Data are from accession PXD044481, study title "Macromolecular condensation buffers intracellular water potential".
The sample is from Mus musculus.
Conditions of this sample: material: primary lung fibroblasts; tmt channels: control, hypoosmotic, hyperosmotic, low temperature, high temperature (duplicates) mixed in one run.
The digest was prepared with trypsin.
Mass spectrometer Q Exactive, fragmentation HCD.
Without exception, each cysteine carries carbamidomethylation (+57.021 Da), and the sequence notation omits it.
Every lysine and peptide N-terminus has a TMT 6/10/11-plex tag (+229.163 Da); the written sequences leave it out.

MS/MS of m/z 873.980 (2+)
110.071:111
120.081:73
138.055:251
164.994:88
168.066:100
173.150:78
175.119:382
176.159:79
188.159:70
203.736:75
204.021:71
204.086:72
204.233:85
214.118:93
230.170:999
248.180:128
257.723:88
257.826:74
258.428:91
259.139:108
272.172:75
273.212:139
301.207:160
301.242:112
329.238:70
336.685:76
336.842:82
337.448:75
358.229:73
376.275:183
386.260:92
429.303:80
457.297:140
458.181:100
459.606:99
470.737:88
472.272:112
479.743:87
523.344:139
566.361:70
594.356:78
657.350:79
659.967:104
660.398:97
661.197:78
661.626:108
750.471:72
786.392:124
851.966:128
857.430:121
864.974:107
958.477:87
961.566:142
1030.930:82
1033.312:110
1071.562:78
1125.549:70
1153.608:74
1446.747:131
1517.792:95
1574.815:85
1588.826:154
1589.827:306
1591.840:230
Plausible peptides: {"AGNGQEATITVTVTR": "99%"}
PTMs: only the fixed ones | Formula: C70[13C]4H128N21[15N]O26 | Calculated mass: 1745.9475 Da | Bond coverage: 9 of 14 | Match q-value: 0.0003 | Protein match: Basement membrane-specific heparan sulfate proteoglycan core protein (Hspg2, E9PZ16) | Position in protein: 2313-2327 | Protein's organism: Mus musculus | Residues whose order the peaks leave open: G4-Q5, T10-T14
Fragment matches:
mz,ion
175.119,y1
230.170,intact tag
259.139,y2-NH3
273.212,a1
301.207,b1
358.229,b2
472.272,b3
657.350,b5
786.392,b6
857.430,b7
864.974,prec-H2O^2+
958.477,b8
961.566,y9
1071.562,b9
1446.747,y14